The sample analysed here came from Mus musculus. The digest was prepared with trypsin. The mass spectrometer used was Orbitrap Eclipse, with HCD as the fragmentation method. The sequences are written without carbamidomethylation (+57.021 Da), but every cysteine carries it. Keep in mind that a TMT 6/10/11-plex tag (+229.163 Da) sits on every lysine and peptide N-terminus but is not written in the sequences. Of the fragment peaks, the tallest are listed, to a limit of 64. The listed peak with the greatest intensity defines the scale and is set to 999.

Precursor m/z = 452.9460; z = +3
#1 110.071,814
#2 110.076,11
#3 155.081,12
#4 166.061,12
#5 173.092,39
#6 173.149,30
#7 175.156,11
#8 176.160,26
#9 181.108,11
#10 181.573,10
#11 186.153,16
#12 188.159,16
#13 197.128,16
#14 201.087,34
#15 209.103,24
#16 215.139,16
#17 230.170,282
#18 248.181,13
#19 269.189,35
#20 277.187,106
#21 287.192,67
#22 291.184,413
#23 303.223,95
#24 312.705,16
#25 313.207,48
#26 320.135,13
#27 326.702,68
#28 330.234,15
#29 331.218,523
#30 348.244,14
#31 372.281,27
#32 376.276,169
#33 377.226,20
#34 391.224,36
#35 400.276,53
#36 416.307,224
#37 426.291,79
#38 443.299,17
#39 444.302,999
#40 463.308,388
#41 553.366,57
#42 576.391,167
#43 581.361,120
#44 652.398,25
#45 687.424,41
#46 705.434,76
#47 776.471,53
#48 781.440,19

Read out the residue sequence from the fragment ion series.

Neutral precursor mass: 1355.816 Da, from m/z 452.9460 at charge 3+.

y-ion series, C-terminus onward, starting at 19.018 (water plus a proton):
y1 376.276: +357.258 = K(+229.16)
y2 463.308: +87.032 = S
y3 576.391: +113.083 = L/I
y4 705.434: +129.043 = E
y5 776.471: +71.037 = A
How far from the last y ion to MH+? 580.35 = residues not identified by this step

Series: b; read from: N-terminus; start: a proton (1.007):
b1 331.218: +330.211 = T with the terminal +229.16
b2 444.302: +113.084 = L/I
b3 581.361: +137.059 = H
b4 652.398: +71.037 = A
b5 781.440: +129.042 = E
What remains between the final b ion and the whole peptide (MH+, less water)? 557.37 = residues not identified by this step

The match is the peptide TIHAELSK. Its calculated mass is 1355.818 Da. The ladders do not distinguish L from I.

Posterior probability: 99%
Explained peaks:
  376.276 y1
  463.308 y2
  576.391 y3
  705.434 y4
  776.471 y5
  331.218 b1
  444.302 b2
  581.361 b3
  291.184 b3 2+
  652.398 b4
  326.702 b4 2+
  781.440 b5
  391.224 b5 2+
  687.424 y4-H2O
  426.291 b2-H2O
  303.223 a1
  416.307 a2
  553.366 a3
  173.092 internal-AE-CO
  181.108 internal-HA-CO
  201.087 internal-AE
  209.103 internal-HA
  110.071 H immonium
  230.170 cleaved tag